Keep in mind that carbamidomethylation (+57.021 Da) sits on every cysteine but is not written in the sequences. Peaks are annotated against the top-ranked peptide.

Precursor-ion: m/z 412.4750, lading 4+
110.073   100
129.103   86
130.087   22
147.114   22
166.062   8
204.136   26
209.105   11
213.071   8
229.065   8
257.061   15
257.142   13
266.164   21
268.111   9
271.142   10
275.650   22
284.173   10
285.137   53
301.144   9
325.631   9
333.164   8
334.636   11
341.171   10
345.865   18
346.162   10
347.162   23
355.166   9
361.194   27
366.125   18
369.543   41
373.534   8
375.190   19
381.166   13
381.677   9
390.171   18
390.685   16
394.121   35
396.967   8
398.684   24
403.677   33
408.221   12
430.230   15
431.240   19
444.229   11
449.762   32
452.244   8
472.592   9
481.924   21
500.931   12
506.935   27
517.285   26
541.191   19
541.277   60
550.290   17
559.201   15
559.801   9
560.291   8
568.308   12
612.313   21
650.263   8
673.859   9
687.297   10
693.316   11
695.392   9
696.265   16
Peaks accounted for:
110.073	Imm-H
129.103	y1-H2O
130.087	y1-NH3
147.114	y1
204.136	y2
271.142	b5 2+
345.865	y9 3+
369.543	y10 3+
373.534	b10 3+
375.190	b7 2+
408.221	p-NH3 4+
430.230	y4
449.762	y8 2+
481.924	b13 3+
500.931	b14 3+
517.285	y14 3+
541.277	b5
559.801	b10 2+
612.313	b6
Plausible peptides:
  PTRADAHVNRVPEGK [99%]
PTMs: none
Calculated mass: 1645.8649 Da
Protein: GRAM domain-containing protein 2B (GRAMD2B, Q96HH9)
Protein positions: 302-316
Protein's organism: Homo sapiens
Order not shown by the fragments: T2-D5, V8-R10, P12-E13

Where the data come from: Organism of origin: Homo sapiens. The proteins had been digested by trypsin. How were the ions fragmented? By HCD.